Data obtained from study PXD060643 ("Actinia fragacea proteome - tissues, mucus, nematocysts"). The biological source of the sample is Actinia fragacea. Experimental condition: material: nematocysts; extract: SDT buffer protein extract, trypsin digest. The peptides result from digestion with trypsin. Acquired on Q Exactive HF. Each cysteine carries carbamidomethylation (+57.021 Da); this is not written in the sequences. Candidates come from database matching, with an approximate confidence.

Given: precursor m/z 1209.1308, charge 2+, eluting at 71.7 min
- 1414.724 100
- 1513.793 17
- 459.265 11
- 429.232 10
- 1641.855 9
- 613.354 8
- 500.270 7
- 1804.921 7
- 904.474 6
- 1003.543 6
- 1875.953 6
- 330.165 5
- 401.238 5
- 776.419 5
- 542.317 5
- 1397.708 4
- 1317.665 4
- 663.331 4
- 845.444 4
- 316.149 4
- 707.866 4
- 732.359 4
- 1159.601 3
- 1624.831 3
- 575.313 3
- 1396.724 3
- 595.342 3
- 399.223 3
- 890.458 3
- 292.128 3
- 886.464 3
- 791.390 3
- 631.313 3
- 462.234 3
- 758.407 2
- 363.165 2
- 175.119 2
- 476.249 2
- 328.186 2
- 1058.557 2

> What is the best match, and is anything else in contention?
LTDVLAYQVPGTTNVLTGDNGIR (90%)

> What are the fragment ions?
175.119 [y(1)], 292.128 [YQ internal], 316.149 [TDV internal], 328.186 [DVL internal], 330.165 [b(3)], 363.165 [AYQ internal], 399.223 [DVLA internal], 401.238 [a(4)], 429.232 [b(4)], 459.265 [y(4)], 462.234 [AYQV internal], 476.249 [LAYQ internal], 542.317 [b(5)], 595.342 [b(6)-H2O], 613.354 [b(6)], 631.313 [y(6)], 707.866 [y(14) 2+], 732.359 [y(7)], 758.407 [b(7)-H2O], 776.419 [b(7)], 845.444 [y(8)], 886.464 [b(8)-H2O], 904.474 [b(8)], 1003.543 [b(9)], 1058.557 [y(10)], 1159.601 [y(11)], 1317.665 [y(13)], 1396.724 [y(14)-H2O], 1397.708 [y(14)-NH3], 1414.724 [y(14)], 1513.793 [y(15)], 1624.831 [y(16)-NH3], 1641.855 [y(16)], 1804.921 [y(17)], 1875.953 [y(18)]

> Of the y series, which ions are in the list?
y1, y4, y6, y7, y8, y10, y11, y13, y14, y15, y16, y17 and y18.

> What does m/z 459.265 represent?
The peak at m/z 459.265 comes from y(4), that is, the last 4 residues (NGIR), charge 1+.

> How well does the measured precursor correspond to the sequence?
The m/z calculates to 1209.1372, so the error is -5.3 ppm.